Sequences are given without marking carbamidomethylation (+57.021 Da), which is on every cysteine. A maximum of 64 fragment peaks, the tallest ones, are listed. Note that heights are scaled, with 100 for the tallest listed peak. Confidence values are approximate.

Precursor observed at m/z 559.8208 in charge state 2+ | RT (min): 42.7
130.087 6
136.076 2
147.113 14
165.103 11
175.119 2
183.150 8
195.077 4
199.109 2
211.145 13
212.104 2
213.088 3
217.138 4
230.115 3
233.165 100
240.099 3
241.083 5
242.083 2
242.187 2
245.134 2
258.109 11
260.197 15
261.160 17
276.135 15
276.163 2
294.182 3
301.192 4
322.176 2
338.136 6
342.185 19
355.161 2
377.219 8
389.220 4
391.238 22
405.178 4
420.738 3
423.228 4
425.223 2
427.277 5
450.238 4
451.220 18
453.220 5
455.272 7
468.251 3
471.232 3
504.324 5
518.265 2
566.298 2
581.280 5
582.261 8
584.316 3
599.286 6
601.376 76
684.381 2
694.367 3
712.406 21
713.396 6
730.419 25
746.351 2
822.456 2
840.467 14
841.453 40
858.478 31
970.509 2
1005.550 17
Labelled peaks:
147.11  y1
260.20  y2
391.24  y3
504.32  y4
601.38  y5
301.19  y5(2+)
730.42  y6
858.48  y7
1005.55  y8
261.16  b2
389.22  b3
518.27  b4
130.09  y1-NH3
242.19  y2-H2O
712.41  y6-H2O
713.40  y6-NH3
840.47  y7-H2O
841.45  y7-NH3
420.74  y7-H2O(2+)
233.17  a2
183.15  internal PL-CO
211.15  internal PL
217.14  internal LM-CO
230.12  internal QE-CO
240.10  internal QE-H2O
245.13  internal LM
258.11  internal QE
276.14  internal FQ
342.19  internal PLM
355.16  internal QEP
405.18  internal FQE
455.27  internal PLML
468.25  internal QEPL
471.23  internal EPLM
Proposed sequence: LFQEPLMLK (99%)
Modified residues: none
Precursor mass error: +5.8 ppm
Intensity explained: 81%
Bond coverage: 8 of 8
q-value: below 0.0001
Protein: Procathepsin L (Ctsl, P06797)
Taxon: Mus musculus
Stretches of unproven order: none

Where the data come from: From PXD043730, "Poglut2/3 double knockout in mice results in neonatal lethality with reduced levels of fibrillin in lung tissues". The biological source of the sample is Mus musculus. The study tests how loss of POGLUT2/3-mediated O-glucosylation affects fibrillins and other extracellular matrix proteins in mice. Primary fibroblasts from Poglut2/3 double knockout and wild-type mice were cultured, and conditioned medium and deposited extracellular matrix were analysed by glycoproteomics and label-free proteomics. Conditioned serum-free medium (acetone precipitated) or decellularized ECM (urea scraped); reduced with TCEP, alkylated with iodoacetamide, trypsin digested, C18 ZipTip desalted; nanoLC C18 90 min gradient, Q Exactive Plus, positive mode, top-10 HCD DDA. The enzyme used for digestion was trypsin. These are HCD spectra.